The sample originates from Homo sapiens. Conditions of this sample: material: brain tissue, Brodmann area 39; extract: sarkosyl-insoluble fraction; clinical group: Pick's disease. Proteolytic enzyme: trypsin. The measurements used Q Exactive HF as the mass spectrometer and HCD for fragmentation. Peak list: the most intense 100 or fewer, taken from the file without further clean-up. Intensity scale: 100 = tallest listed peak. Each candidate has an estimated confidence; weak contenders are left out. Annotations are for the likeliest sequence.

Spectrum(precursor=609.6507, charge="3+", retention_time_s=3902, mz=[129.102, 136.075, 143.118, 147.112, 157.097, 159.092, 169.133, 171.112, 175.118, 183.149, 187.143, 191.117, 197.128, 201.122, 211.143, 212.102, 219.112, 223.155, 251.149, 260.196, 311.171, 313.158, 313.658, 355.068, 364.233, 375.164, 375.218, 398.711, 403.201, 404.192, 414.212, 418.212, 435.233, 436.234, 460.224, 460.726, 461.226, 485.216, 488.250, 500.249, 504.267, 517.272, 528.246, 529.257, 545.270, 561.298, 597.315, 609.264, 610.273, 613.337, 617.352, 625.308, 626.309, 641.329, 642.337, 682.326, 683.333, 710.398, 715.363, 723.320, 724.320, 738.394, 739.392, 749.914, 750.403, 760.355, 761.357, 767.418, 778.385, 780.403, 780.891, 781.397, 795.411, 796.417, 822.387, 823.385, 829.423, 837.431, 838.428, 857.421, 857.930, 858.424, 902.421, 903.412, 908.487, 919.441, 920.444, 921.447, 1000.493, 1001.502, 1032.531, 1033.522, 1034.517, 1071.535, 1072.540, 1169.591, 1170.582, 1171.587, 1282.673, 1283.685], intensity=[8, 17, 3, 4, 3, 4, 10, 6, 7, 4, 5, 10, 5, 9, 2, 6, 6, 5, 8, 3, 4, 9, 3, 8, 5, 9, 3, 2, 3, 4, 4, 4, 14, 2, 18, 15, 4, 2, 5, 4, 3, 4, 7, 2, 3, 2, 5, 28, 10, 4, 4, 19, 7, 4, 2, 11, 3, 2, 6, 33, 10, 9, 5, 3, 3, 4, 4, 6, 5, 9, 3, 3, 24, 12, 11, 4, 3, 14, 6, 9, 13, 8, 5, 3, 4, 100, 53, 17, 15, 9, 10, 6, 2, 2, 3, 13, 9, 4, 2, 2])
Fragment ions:
919.441 y(7)
920.444 y(7) isotope
723.320 y(5)
795.411 b(7)
625.308 int PNYLH
460.224 y(7)++
136.075 immonium Y
921.447 y(7) 2nd isotope
460.726 y(7)++ isotope
435.233 y(3)
1169.591 y(9)
857.930 y(14)++ isotope
796.417 b(7) isotope
822.387 y(6)
1032.531 y(8)
724.320 y(5) isotope
169.133 int PV-CO
857.421 y(14)++
738.394 int PNYLHI
375.164 int PNY
251.149 int LH
175.118 y(1)
626.309 int PNYLH isotope
528.246 b(5)-NH3
171.112 b(2)
767.418 a(7)
212.102 int PN
197.128 int PV
364.233 int LHI
488.250 int PNYL
902.421 y(7)-NH3
739.392 int PNYLHI isotope
778.385 b(7)-NH3
223.155 int LH-CO
823.385 y(6) isotope
414.212 int YLH
517.272 a(5)
461.226 y(7)++ 2nd isotope
908.487 b(8)
183.149 int IP-CO
311.171 int PVN
641.329 b(6)-NH3
143.118 a(2)
545.270 b(5)
211.143 int IP
1282.673 y(10)
436.234 y(3) isotope
485.216 int PVNC[Propionamide]
642.337 b(6)-NH3 isotope
1283.685 y(10) isotope
Peptide call: LGPNYLHIPVNC[Propionamide]PYR
ID confidence: high, 99%
Next best: none in contention
Mods: propionamide on C12 | Formula: C84H127N23O21S | Calculated mass: 1825.9298 Da | Bonds covered: 10 of 14 | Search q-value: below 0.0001 | Taxon: Homo sapiens